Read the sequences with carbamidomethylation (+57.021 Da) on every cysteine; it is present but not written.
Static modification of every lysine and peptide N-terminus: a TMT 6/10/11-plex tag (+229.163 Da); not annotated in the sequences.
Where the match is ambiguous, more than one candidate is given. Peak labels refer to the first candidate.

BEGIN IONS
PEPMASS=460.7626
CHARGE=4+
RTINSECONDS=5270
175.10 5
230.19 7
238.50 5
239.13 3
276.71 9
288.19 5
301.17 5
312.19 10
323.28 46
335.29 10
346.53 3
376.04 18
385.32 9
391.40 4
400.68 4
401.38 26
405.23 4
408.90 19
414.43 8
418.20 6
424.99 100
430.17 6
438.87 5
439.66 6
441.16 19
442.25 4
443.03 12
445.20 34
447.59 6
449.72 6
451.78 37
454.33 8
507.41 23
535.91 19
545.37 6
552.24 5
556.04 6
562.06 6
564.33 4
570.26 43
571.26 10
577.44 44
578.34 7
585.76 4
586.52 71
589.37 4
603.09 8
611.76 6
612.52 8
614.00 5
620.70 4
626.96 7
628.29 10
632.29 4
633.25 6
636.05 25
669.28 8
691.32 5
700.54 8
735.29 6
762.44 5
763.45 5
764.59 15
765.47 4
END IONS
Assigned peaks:
175.10 y1+
312.19 y2+
441.16 y3+
570.26 y4+
669.28 y5+
335.29 y5++
414.43 y7++
401.38 b3++
507.41 b5++
535.91 b6++
586.52 b7++
636.05 b8++
700.54 b9++
552.24 y4-H2O+
577.44 b7-H2O++
442.25 y3+ iso1
571.26 y4+ iso1
Top candidate: ITKPDGTVEEHR
Chance of being right: 0.99
Modified residues: only the fixed ones; Precursor mass error: -2.3 ppm; Explained intensity: 40%; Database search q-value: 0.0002; Source protein: HCLS1-associated protein X-1 (Hax1, Q7TSE9); Location: 215-226; Taxon: Rattus norvegicus; Stretches of unproven order: I1-K3, P4-D5

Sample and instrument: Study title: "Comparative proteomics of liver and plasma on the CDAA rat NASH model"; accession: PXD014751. The sample was taken from Rattus norvegicus. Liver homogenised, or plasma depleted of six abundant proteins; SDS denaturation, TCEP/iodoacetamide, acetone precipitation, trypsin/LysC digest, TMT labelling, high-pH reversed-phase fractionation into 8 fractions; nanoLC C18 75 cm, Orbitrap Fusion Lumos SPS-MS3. Sample details: strain: Han Wistar (RjHan:WI); time: 12 weeks on diet; diet: CDAA and CSAA animals mixed in one TMT plex. The protein sample was treated with trypsin for digestion. The mass spectrometer used was Orbitrap Fusion Lumos, with CID as the fragmentation method. Fragment m/z values are accurate only to about 0.5.